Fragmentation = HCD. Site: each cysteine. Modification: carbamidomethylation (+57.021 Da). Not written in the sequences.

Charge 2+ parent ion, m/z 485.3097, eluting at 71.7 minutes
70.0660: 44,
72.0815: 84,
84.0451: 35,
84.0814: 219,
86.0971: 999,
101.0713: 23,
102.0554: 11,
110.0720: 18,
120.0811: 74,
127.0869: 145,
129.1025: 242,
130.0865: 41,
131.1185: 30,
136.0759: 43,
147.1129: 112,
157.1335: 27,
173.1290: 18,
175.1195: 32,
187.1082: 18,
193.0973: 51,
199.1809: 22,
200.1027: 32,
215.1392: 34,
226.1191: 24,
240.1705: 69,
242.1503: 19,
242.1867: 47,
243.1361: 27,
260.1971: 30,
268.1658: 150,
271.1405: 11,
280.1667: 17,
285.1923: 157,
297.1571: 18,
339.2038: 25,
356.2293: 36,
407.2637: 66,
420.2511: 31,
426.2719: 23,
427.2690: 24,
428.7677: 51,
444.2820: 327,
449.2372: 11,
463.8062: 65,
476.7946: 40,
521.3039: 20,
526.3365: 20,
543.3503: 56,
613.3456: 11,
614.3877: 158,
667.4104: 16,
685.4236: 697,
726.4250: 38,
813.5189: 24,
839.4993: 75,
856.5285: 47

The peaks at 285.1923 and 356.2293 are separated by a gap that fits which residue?
That is a gap of 71.0370, so it matches alanine (A) (residue mass 71.0371).

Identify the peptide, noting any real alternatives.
{"[Carbamyl]-IKAAVPSIK": "98%"}

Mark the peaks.
Imm-P	70.07
Imm-V	72.08
Imm-K-NH3	84.08
Imm-L/I	86.10
a1	129.10
y1-NH3	130.09
y1	147.11
int AAV	242.15
y2-H2O	242.19
y2	260.20
b2-NH3	268.17
b2	285.19
b3-NH3	339.20
b3	356.23
y8 2+	407.26
y4-H2O	426.27
b4	427.27
y4	444.28
precursor-NH3 2+	476.79
b5	526.34
y5	543.35
y6	614.39
y7-H2O	667.41
y7	685.42
y8	813.52

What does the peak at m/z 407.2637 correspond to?
The ion y8 2+ accounts for m/z 407.2637: the last 8 residues (KAAVPSIK), charge 2+.

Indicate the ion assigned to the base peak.
The peak at m/z 86.0971 is Imm-L/I: the immonium ion of leucine or isoleucine.

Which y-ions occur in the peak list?
y1, y2, y4, y5, y6, y7 and y8.

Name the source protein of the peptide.
Phosphoglycerate kinase 1 (PGK1, P00558), residues 40 to 48.